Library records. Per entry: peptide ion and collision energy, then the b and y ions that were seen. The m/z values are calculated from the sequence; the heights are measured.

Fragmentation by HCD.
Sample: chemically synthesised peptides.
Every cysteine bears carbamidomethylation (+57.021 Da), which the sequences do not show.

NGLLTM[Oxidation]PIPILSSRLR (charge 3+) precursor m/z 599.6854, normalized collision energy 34
172.0717  33.2 (b2)
175.1190  19.2 (y1)
285.1557  59.1 (b3)
288.2030  2.4 (y2)
398.2398  2.8 (b4)
471.2982  39.6 (y8^2+)
499.2875  2.3 (b5)
527.8402  5.2 (y9^2+)
576.3666  100.0 (y10^2+)
649.8843  30.2 (y11^2+)
700.4081  58.5 (y12^2+)
755.4265  10.1 (b14^2+)
756.9501  49.1 (y13^2+)
813.4922  4.9 (y14^2+)
844.5363  2.0 (y7)
856.4597  4.7 (b8)
941.5891  25.8 (y8)
1151.7260  6.7 (y10)

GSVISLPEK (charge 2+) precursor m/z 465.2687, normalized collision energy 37
145.0608  5.1 (b2)
147.1128  10.9 (y1)
244.1292  5.6 (b3)
276.1554  9.3 (y2)
373.2082  100.0 (y3)
486.2922  11.1 (y4)
573.3243  25.7 (y5)
686.4083  19.4 (y6)
785.4767  2.7 (y7)

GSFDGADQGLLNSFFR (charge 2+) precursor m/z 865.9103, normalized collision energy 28
145.0608  5.6 (b2)
175.1190  25.4 (y1)
292.1292  4.7 (b3)
322.1874  25.0 (y2)
407.1561  22.8 (b4)
469.2558  19.6 (y3)
535.2147  11.3 (b6)
556.2878  40.1 (y4)
650.2416  11.7 (b7)
670.3307  56.0 (y5)
720.3493  9.5 (y13^2+)
778.3002  10.1 (b8)
783.4148  64.4 (y6)
793.8835  10.9 (y14^2+)
896.4988  30.0 (y7)
948.4058  7.6 (b10)
953.5203  100.0 (y8)
1061.4899  10.0 (b11)
1081.5789  55.6 (y9)
1175.5327  7.5 (b12)
1196.6058  70.2 (y10)
1267.6429  21.2 (y11)
1324.6644  38.5 (y12)
1439.6914  15.1 (y13)

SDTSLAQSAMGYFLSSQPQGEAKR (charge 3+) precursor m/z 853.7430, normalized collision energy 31
175.1190  43.7 (y1)
203.0663  5.6 (b2)
303.2139  4.8 (y2)
304.1139  7.0 (b3)
374.2510  15.5 (y3)
393.2169  14.0 (y7^2+)
503.2936  4.4 (y4)
544.2782  12.4 (y10^2+)
560.3151  18.1 (y5)
600.8202  5.6 (y11^2+)
674.3544  17.5 (y12^2+)
784.3968  22.7 (y14^2+)
785.4265  100.0 (y7)
849.9171  15.9 (y15^2+)
885.4356  16.8 (y16^2+)
913.4850  24.5 (y8)
928.9516  40.6 (y17^2+)
1000.5170  33.7 (y9)
1087.5491  69.1 (y10)
1200.6332  32.0 (y11)
1347.7015  28.3 (y12)
1567.7864  10.0 (y14)

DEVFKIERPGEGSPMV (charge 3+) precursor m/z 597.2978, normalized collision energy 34
118.0863  91.5 (y1)
245.0768  91.3 (b2)
249.1267  6.4 (y2)
344.1452  58.3 (b3)
346.1795  8.1 (y3)
491.2137  8.2 (b4)
509.2718  1.4 (b8^2+)
557.7982  1.7 (b9^2+)
586.3090  3.3 (b10^2+)
619.3086  2.1 (b5)
650.3399  1.0 (y12^2+)
650.8303  6.3 (b11^2+)
679.3409  19.8 (b12^2+)
722.8570  100.0 (b13^2+)
723.8741  30.1 (y13^2+)
732.3926  6.5 (b6)
771.3834  9.0 (b14^2+)
836.9036  8.0 (b15^2+)
861.4352  2.4 (b7)
1017.5364  3.5 (b8)

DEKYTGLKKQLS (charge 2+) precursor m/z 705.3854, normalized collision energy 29
106.0499  4.4 (y1)
219.1339  6.6 (y2)
245.0768  5.6 (b2)
347.1925  5.4 (y3)
373.1718  12.4 (b3)
475.2875  18.6 (y4)
519.3031  3.2 (y9^2+)
532.2928  6.3 (b9^2+)
536.2351  27.5 (b4)
583.3506  37.8 (y10^2+)
596.3220  39.6 (b10^2+)
603.3824  13.2 (y5)
637.2828  12.0 (b5)
647.8719  32.7 (y11^2+)
652.8641  100.0 (b11^2+)
694.3043  1.8 (b6)
716.4665  2.6 (y6)
773.4880  15.4 (y7)
807.3883  6.9 (b7)
874.5356  29.6 (y8)
935.4833  6.9 (b8)
1037.5990  25.7 (y9)
1063.5782  8.9 (b9)
1165.6940  2.0 (y10)
1191.6368  3.3 (b10)

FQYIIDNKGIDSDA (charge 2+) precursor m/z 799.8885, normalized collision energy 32
205.0819  7.3 (y2)
276.1343  100.0 (b2)
439.1976  41.6 (b3)
552.2817  6.9 (b4)
697.8512  2.0 (b12^2+)
705.3414  9.6 (y7)
819.3843  13.1 (y8)
934.4113  15.3 (y9)
1047.4952  22.8 (y10)
1160.5793  9.7 (y11)
1307.6631  2.4 (b11)
1323.6427  14.4 (y12)

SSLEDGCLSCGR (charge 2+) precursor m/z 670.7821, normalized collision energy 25
175.0713  8.9 (b2)
175.1190  2.8 (y1)
232.1404  11.9 (y2)
288.1554  14.7 (b3)
392.1711  18.4 (y3)
417.1980  20.2 (b4)
462.6867  0.9 (y8^2+)
479.2031  52.9 (y4)
527.2081  11.4 (y9^2+)
532.2249  15.3 (b5)
583.7501  57.9 (y10^2+)
589.2464  3.6 (b6)
592.2872  30.4 (y5)
627.2661  6.9 (y11^2+)
749.2770  6.4 (b7)
752.3178  19.5 (y6)
809.3393  59.8 (y7)
862.3611  7.5 (b8)
924.3662  100.0 (y8)
949.3931  3.1 (b9)
1053.4088  69.8 (y9)
1109.4238  0.7 (b10)
1166.4929  10.3 (y10)